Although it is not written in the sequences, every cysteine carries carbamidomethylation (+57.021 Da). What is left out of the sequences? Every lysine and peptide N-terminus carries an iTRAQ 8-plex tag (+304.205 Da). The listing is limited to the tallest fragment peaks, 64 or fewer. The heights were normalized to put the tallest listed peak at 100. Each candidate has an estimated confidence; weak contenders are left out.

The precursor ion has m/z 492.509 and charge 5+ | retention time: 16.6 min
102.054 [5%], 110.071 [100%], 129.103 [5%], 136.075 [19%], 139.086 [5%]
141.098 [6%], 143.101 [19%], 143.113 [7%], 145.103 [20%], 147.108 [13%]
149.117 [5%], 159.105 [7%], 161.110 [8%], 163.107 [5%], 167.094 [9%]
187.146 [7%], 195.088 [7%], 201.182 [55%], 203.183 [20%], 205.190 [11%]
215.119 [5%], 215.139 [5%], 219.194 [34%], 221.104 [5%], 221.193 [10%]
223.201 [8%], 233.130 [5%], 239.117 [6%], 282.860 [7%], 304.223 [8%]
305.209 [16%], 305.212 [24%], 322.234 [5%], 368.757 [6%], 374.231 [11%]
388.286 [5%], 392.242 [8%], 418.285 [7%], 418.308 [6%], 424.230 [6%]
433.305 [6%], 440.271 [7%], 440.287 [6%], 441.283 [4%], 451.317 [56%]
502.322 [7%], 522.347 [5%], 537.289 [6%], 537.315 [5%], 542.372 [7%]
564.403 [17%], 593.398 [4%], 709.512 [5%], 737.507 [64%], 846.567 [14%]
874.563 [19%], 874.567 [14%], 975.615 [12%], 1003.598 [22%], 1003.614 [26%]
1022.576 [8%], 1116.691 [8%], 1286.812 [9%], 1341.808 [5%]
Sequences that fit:
- KHEILGLSGHTLLK, 0.99
Modifications: only the fixed ones
Chemical formula: C91[13C]21H192N29[15N]3O28
Monoisotopic mass: 2457.5199 Da
Intensity explained: 42%
Bond coverage: 7 of 13
Observed mass: 2457.509 Da
Marked peaks:
451.32 y(1)
564.40 y(2)
737.51 b(1)
874.57 b(2)
1003.61 b(3)
1116.69 b(4)
1286.81 b(6)
433.31 y(1)-H2O
709.51 a(1)
846.57 a(2)
975.62 a(3)
102.05 E immonium
110.07 H immonium
305.21 tag ion

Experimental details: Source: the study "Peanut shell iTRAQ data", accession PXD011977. The sample originates from Arachis hypogaea. The peptides come from proteins digested with trypsin. What were the spectra measured on? TripleTOF 5600.